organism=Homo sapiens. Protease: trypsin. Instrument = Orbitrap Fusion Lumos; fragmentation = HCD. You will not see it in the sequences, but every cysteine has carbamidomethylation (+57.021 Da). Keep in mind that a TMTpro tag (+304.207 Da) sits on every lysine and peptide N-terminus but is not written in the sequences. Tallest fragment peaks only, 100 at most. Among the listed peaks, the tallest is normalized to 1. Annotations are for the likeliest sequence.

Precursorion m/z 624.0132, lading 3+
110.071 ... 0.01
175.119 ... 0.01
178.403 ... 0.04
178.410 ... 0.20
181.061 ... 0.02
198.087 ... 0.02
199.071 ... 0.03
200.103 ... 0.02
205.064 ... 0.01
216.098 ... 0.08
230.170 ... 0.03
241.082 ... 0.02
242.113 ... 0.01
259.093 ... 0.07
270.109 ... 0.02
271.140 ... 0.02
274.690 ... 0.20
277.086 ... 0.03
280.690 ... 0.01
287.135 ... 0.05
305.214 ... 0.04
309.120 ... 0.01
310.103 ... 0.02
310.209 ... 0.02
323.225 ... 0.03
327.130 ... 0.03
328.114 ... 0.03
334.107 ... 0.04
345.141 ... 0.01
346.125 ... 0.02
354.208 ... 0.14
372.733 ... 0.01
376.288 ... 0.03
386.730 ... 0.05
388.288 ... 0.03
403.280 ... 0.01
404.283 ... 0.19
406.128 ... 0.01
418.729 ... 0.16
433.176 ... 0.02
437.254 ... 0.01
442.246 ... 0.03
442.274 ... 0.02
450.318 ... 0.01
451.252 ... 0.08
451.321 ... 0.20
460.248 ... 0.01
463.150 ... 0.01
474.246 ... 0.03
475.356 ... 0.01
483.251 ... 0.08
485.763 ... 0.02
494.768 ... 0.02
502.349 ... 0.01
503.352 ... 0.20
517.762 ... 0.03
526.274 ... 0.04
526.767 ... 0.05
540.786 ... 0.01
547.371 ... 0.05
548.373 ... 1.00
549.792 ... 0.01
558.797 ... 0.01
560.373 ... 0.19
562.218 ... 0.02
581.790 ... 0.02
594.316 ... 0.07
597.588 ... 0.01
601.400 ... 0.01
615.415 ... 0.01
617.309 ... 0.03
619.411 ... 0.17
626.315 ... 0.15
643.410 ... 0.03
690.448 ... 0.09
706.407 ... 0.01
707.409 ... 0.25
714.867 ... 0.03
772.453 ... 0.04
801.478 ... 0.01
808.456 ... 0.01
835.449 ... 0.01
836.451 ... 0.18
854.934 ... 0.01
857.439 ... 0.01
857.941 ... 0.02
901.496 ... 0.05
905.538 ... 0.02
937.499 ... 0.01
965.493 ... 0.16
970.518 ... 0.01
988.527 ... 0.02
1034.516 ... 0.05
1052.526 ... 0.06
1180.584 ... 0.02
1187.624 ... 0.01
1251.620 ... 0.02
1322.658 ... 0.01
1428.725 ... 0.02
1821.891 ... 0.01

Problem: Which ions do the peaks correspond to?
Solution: 451.32 (y1), 548.37 (y2), 274.69 (y2^2), 619.41 (y3), 310.21 (y3^2), 690.45 (y4), 905.54 (y6), 404.28 (b1), 503.35 (b2), 560.37 (b3), 707.41 (b4), 836.45 (b5), 965.49 (b6), 1052.53 (b7), 1180.58 (b8), 1251.62 (b9), 1322.66 (b10), 601.40 (y3-18), 801.48 (y5-17), 643.41 (b4-64), 772.45 (b5-64), 901.50 (b6-64), 988.53 (b7-64), 1034.52 (b7-18), 1187.62 (b9-64), 376.29 (a1), 475.36 (a2), 808.46 (a5), 937.50 (a6), 198.09 (SQ-18 internal), 200.10 (QA internal), 205.06 (GM[Oxidation] internal), 216.10 (SQ internal), 241.08 (EE-18 internal), 259.09 (EE internal), 271.14 (QAA internal), 277.09 (M[Oxidation]E internal), 287.14 (SQA internal), 327.13 (ESQ-18 internal), 328.11 (EES-18 internal), 334.11 (GM[Oxidation]E internal), 345.14 (ESQ internal), 346.13 (EES internal), 406.13 (M[Oxidation]EE internal), 433.18 (VGM[Oxidation]E internal), 463.15 (GM[Oxidation]EE internal), 305.21 (intact tag)

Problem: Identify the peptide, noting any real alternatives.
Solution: VVGM[Oxidation]EESQAAPK
Confidence: almost certain, 99%